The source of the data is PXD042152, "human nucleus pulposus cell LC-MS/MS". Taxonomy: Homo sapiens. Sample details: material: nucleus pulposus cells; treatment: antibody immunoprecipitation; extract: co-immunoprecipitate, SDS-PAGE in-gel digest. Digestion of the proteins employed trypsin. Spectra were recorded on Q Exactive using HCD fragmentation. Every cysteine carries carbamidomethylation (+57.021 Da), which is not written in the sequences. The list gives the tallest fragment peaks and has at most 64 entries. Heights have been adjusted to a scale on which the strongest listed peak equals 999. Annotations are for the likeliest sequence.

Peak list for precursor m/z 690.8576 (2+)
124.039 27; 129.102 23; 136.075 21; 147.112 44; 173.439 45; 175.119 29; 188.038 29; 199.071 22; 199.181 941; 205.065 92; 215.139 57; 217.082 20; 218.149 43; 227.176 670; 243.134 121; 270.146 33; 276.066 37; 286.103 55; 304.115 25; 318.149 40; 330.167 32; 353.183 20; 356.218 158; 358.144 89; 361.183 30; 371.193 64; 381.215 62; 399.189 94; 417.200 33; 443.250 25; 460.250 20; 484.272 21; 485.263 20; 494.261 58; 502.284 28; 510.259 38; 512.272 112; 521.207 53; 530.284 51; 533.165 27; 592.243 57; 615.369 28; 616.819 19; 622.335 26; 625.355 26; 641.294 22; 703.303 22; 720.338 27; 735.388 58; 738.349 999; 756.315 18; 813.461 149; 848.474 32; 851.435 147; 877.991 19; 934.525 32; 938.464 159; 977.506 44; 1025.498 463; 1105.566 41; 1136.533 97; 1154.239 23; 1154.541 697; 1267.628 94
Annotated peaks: 147.11 y1, 218.15 y2, 381.22 y3, 510.26 y4, 641.29 y5, 738.35 y6, 851.44 y7, 938.46 y8, 1025.50 y9, 1154.54 y10, 1267.63 y11, 227.18 b2, 356.22 b3, 443.25 b4, 530.28 b5, 129.10 y1-H2O, 720.34 y6-H2O, 1136.53 y10-H2O, 512.27 b5-H2O, 625.36 b6-H2O, 199.18 a2, 502.28 a5, 199.07 int. ES-H2O, 215.14 int. LE-CO, 217.08 int. ES, 243.13 int. LE, 286.10 int. ESS-H2O, 304.12 int. ESS, 330.17 int. LES, 358.14 int. PME, 417.20 int. LESS, 521.21 int. PMEY, 592.24 int. PMEYA, 136.08 imm(Y)
Sequence: ILESSIPMEYAK
Assignment confidence: near certain
Elemental formula: C62H101N13O20S | Calculated monoisotopic mass: 1379.7007 Da | Backbone bonds with an ion: 11 of 11 | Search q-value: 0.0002 | Source protein: Tudor domain-containing protein 3 (TDRD3, Q9H7E2) | Protein positions: 543-554 | Order not shown by the fragments: none